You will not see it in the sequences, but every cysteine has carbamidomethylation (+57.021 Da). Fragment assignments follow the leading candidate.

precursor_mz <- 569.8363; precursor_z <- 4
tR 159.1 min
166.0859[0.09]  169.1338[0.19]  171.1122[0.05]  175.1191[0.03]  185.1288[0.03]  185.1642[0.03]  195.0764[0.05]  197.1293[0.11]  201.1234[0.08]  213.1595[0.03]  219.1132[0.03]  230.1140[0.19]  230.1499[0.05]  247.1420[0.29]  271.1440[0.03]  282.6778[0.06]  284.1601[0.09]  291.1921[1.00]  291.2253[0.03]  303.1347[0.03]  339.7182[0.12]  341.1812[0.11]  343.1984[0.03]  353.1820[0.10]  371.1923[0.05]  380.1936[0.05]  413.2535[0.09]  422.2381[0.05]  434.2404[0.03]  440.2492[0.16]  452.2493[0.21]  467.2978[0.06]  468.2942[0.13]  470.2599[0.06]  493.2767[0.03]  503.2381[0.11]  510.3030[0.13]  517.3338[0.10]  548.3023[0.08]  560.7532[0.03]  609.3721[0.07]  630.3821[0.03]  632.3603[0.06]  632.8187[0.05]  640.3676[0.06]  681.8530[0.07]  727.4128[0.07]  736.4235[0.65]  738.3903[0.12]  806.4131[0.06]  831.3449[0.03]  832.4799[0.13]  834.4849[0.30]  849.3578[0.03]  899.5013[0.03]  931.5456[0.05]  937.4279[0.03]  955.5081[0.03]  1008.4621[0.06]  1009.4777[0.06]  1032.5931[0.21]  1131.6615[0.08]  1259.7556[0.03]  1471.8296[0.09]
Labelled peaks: 171.1122 b2 | 247.1420 b5-NH3++ | 341.1812 internal PDK | 343.1984 internal DKV | 413.2535 b4 | 440.2492 internal VPDK | 493.2767 b5-NH3 | 510.3030 b5 | 517.3338 y5 | 609.3721 b6 | 630.3821 y12++ | 632.3603 y6 | 640.3676 internal PDKVTV | 727.4128 y14-H2O++ | 736.4235 y14++ | 832.4799 y8 | 834.4849 y16++ | 931.5456 y9 | 1032.5931 y10 | 1131.6615 y11 | 1259.7556 y12 | 1471.8296 y14
Matches:
* IGKNPVPVPDKVTVSLDGLTVK [confident]
Modified residues: none
Formula: C103H178N26O31
Intensity explained: 43%
Cleavages seen: 12 of 21
Residues the ladder does not order: I1-G2, K3-N4, P7-V8, P9-D10, S15-L16, G18-K22

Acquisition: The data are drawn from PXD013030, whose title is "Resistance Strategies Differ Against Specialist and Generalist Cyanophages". The sample: organism: Synechococcus; treatment: cyanophage infection. Protein digestion was performed with trypsin. Measured on Q Exactive (HCD).